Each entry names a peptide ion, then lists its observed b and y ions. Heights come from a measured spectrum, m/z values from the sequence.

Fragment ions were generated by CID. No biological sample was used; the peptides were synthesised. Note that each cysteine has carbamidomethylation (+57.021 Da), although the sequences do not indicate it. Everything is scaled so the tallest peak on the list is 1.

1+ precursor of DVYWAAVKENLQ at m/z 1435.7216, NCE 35
503.25 : 0.05 <y4+>, 564.25 : 0.11 <b4+>, 631.34 : 1.00 <y5+>, 635.28 : 0.27 <b5+>, 706.32 : 0.96 <b6+>
730.41 : 0.32 <y6+>, 801.45 : 0.32 <y7+>, 805.39 : 0.80 <b7+>, 872.48 : 0.18 <y8+>, 933.48 : 0.04 <b8+>
1058.56 : 0.16 <y9+>, 1062.53 : 0.66 <b9+>, 1176.57 : 0.30 <b10+>, 1221.63 : 0.07 <y10+>, 1289.65 : 0.39 <b11+>
1320.69 : 0.05 <y11+>

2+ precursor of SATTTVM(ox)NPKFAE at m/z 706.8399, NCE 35
219.10 : 0.11 <y2+>, 260.12 : 0.04 <b3+>, 361.17 : 0.03 <b4+>, 366.17 : 0.17 <y3+>, 426.70 : 0.15 <y7++>
462.22 : 0.08 <b5+>, 476.23 : 0.03 <y8++>, 494.26 : 0.26 <y4+>, 524.26 : 0.04 <b10++>, 526.76 : 0.04 <y9++>
561.29 : 0.15 <b6+>, 577.28 : 0.21 <y10++>, 591.31 : 0.69 <y5+>, 597.79 : 0.19 <b11++>, 627.81 : 0.71 <y11++>
633.31 : 1.00 <b12++>, 663.32 : 0.11 <y12++>, 822.37 : 0.19 <b8+>, 852.39 : 0.96 <y7+>, 919.42 : 0.03 <b9+>
951.46 : 0.53 <y8+>, 1047.51 : 0.35 <b10+>, 1052.51 : 0.30 <y9+>, 1153.56 : 0.18 <y10+>, 1194.58 : 0.35 <b11+>
1254.60 : 0.03 <y11+>, 1265.62 : 0.17 <b12+>

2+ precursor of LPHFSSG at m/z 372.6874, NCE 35
163.07 : 0.64 <y2+>, 211.14 : 0.13 <b2+>, 248.14 : 0.02 <b4++>, 250.10 : 0.22 <y3+>, 267.62 : 0.04 <y5++>
291.66 : 0.16 <b5++>, 316.15 : 0.16 <y6++>, 335.17 : 0.46 <b6++>, 348.20 : 0.57 <b3+>, 397.17 : 0.22 <y4+>
495.27 : 0.51 <b4+>, 534.23 : 0.12 <y5+>, 582.30 : 0.86 <b5+>, 631.28 : 1.00 <y6+>, 669.34 : 0.31 <b6+>

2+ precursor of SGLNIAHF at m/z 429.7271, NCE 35
145.06 : 0.06 <b2+>, 166.09 : 0.12 <y1+>, 258.14 : 0.28 <b3+>, 303.15 : 0.15 <y2+>, 347.19 : 0.05 <b7++>
357.70 : 0.46 <y6++>, 372.19 : 0.20 <b4+>, 374.18 : 0.94 <y3+>, 386.21 : 0.06 <y7++>, 485.27 : 0.32 <b5+>
487.27 : 0.42 <y4+>, 556.31 : 0.06 <b6+>, 601.31 : 1.00 <y5+>, 693.37 : 0.13 <b7+>, 714.39 : 0.18 <y6+>
771.41 : 0.04 <y7+>

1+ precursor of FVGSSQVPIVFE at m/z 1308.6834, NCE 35
394.20 : 0.01 <y3+>, 604.33 : 0.75 <y5+>, 606.29 : 0.07 <b6+>, 703.40 : 0.11 <y6+>, 705.36 : 0.55 <b7+>
802.41 : 0.04 <b8+>, 831.46 : 0.04 <y7+>, 915.49 : 0.45 <b9+>, 918.49 : 0.03 <y8+>, 1005.53 : 0.03 <y9+>
1014.56 : 1.00 <b10+>, 1062.55 : 0.13 <y10+>, 1161.61 : 0.84 <y11+>

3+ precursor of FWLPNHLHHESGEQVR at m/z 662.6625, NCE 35
334.15 : 0.22 <b2+>, 447.24 : 0.05 <b3+>, 471.23 : 0.07 <y8++>, 539.75 : 0.04 <y9++>, 588.31 : 0.02 <y5+>
591.80 : 0.02 <b9++>, 596.30 : 0.05 <y10++>, 656.32 : 0.04 <b10++>, 675.34 : 0.04 <y6+>, 699.84 : 0.01 <b11++>
721.85 : 0.03 <y12++>, 728.35 : 0.03 <b12++>, 770.37 : 1.00 <y13++>, 804.38 : 0.03 <y7+>, 826.92 : 0.46 <y14++>
908.48 : 0.01 <b7+>, 919.96 : 0.03 <y15++>, 941.44 : 0.01 <y8+>, 1045.54 : 0.03 <b8+>, 1078.50 : 0.01 <y9+>

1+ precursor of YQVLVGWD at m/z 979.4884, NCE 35
292.13 : 0.03 <b2+>, 391.20 : 0.06 <b3+>, 476.21 : 0.05 <y4+>, 504.28 : 0.10 <b4+>, 589.30 : 0.11 <y5+>
603.35 : 0.34 <b5+>, 660.37 : 0.18 <b6+>, 688.37 : 0.11 <y6+>, 846.45 : 1.00 <b7+>

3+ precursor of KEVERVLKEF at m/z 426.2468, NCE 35
166.09 : 0.20 <y1+>, 371.22 : 0.13 <b6++>, 396.24 : 0.13 <y6++>, 460.76 : 0.03 <y7++>, 491.81 : 0.27 <b8++>
510.30 : 0.40 <y8++>, 574.82 : 1.00 <y9++>, 854.51 : 0.07 <b7+>

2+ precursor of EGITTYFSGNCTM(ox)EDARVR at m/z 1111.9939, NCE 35
501.33 : 1.00 <y4+>, 502.25 : 0.15 <b5+>, 616.35 : 0.15 <y5+>, 665.31 : 0.03 <b6+>, 706.31 : 0.03 <y12++>
779.84 : 0.03 <y13++>, 899.41 : 0.03 <b8+>, 911.90 : 0.13 <y15++>, 962.42 : 0.05 <y16++>, 975.40 : 0.03 <b17++>
1018.96 : 0.03 <y17++>, 1047.47 : 0.74 <y18++>, 1331.56 : 0.05 <b12+>, 1478.59 : 0.05 <b13+>, 1607.64 : 0.03 <b14+>
1722.66 : 0.26 <b15+>

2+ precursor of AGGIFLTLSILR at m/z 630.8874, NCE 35
288.20 : 0.22 <y2+>, 299.17 : 0.17 <b4+>, 351.73 : 0.03 <y6++>, 401.29 : 0.35 <y3+>, 408.27 : 0.22 <y7++>
446.24 : 0.21 <b5+>, 481.81 : 0.06 <y8++>, 488.32 : 0.76 <y4+>, 538.35 : 0.17 <y9++>, 559.32 : 0.52 <b6+>
566.86 : 0.36 <y10++>, 595.37 : 0.27 <y11++>, 601.40 : 0.52 <y5+>, 660.37 : 0.19 <b7+>, 702.45 : 0.79 <y6+>
773.46 : 0.38 <b8+>, 815.53 : 0.40 <y7+>, 860.49 : 0.25 <b9+>, 962.60 : 1.00 <y8+>, 973.57 : 0.08 <b10+>
1075.69 : 0.05 <y9+>, 1086.66 : 0.11 <b11+>, 1132.71 : 0.06 <y10+>

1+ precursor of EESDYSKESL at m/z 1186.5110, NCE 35
348.18 : 0.01 <y3+>, 461.15 : 0.03 <b4+>, 476.27 : 0.27 <y4+>, 563.30 : 0.26 <y5+>, 624.21 : 0.12 <b5+>
711.25 : 0.11 <b6+>, 726.37 : 0.55 <y6+>, 839.34 : 0.19 <b7+>, 841.39 : 0.08 <y7+>, 928.43 : 0.37 <y8+>
968.38 : 1.00 <b8+>, 1055.42 : 0.85 <b9+>, 1057.47 : 0.15 <y9+>

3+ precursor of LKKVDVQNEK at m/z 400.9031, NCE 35
147.11 : 0.06 <y1+>, 235.18 : 0.02 <b4++>, 242.19 : 0.07 <b2+>, 259.63 : 0.02 <y4++>, 276.16 : 0.02 <y2+>
292.69 : 0.26 <b5++>, 309.17 : 0.06 <y5++>, 342.23 : 0.14 <b6++>, 366.68 : 0.02 <y6++>, 370.28 : 0.03 <b3+>
390.20 : 0.20 <y3+>, 406.26 : 0.02 <b7++>, 416.21 : 0.02 <y7++>, 463.28 : 0.16 <b8++>, 469.35 : 0.06 <b4+>
480.26 : 1.00 <y8++>, 518.26 : 0.20 <y4+>, 527.80 : 0.16 <b9++>, 544.31 : 0.66 <y9++>, 584.38 : 0.07 <b5+>
617.33 : 0.22 <y5+>, 683.45 : 0.02 <b6+>, 732.35 : 0.07 <y6+>, 811.50 : 0.01 <b7+>, 831.42 : 0.07 <y7+>
959.52 : 0.03 <y8+>

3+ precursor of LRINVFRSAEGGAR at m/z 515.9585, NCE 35
175.12 : 0.17 <y1+>, 245.12 : 0.01 <y5++>, 246.16 : 0.02 <y2+>, 270.19 : 0.11 <b2+>, 303.18 : 0.09 <y3+>
324.16 : 0.01 <y7++>, 360.20 : 0.68 <y4+>, 372.23 : 0.02 <b6++>, 383.28 : 0.03 <b3+>, 402.21 : 0.10 <y8++>
450.28 : 0.37 <b7++>, 475.74 : 0.15 <y9++>, 489.24 : 0.31 <y5+>, 493.80 : 0.27 <b8++>, 497.32 : 0.36 <b4+>
525.28 : 0.10 <y10++>, 529.32 : 0.09 <b9++>, 560.28 : 0.24 <y6+>, 582.30 : 0.52 <y11++>, 593.84 : 0.51 <b10++>
596.39 : 0.37 <b5+>, 622.35 : 0.13 <b11++>, 638.84 : 1.00 <y12++>, 647.31 : 0.62 <y7+>, 650.86 : 0.34 <b12++>
686.38 : 0.93 <b13++>, 716.89 : 0.05 <y13++>, 743.46 : 0.19 <b6+>